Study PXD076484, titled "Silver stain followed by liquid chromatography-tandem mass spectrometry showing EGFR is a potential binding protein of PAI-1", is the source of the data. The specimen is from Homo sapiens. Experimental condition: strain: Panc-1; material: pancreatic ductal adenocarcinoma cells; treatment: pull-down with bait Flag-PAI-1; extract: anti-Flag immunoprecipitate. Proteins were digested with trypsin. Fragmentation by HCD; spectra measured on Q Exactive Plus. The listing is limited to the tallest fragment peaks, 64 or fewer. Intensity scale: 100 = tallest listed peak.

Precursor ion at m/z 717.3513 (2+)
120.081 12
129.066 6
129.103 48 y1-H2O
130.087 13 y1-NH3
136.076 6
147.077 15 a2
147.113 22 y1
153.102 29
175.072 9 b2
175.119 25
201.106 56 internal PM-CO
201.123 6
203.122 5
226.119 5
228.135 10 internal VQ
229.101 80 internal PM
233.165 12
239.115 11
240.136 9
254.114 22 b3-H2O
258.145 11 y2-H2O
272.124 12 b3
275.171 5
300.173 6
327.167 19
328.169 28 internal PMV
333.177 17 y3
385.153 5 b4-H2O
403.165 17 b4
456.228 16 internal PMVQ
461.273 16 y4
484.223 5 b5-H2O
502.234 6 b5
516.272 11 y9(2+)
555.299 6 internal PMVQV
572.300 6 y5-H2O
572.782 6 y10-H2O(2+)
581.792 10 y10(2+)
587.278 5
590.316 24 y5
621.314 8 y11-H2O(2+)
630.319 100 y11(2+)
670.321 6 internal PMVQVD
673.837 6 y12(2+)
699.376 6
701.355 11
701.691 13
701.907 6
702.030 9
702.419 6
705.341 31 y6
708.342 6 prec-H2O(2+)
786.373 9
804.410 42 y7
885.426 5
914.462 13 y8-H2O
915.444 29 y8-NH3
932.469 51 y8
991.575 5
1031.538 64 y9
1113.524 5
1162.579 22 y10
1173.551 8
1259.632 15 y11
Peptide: SSPMVQVDEKGEK
Posterior probability: 99%
Mass error: +0.9 ppm
Matched intensity: 78%
Taxon: Homo sapiens
Order not fixed by the main ion series: G11-E12